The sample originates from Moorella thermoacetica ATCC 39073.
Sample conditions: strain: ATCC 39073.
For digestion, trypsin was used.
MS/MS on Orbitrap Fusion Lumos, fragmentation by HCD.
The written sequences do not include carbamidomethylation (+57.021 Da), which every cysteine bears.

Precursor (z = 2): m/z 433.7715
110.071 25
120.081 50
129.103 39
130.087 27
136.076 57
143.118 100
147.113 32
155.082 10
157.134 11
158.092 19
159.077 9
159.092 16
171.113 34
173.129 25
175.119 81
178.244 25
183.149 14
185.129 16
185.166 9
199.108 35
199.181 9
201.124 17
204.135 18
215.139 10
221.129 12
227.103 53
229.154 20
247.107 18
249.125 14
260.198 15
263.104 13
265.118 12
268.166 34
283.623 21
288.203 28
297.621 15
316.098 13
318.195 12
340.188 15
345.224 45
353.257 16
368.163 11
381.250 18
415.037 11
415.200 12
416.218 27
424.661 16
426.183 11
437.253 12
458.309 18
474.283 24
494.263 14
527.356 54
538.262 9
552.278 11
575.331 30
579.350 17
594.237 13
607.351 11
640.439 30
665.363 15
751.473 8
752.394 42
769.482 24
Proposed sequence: PELPGLIK
How sure: confident, 98%
Mods: none | Molecular formula: C41H71N9O11 | Calculated monoisotopic mass: 865.5273 Da | Matched intensity: 29% | Cleavages seen: 6 of 7
Annotation: 129.103 (y1-H2O); 130.087 (y1-NH3); 147.113 (y1); 199.108 (a2); 227.103 (b2); 260.198 (y2); 268.166 (int. LPG); 340.188 (b3); 381.250 (int. LPGL); 494.263 (b5); 527.356 (y5); 579.350 (a6); 607.351 (b6); 640.439 (y6); 751.473 (y7-H2O); 769.482 (y7)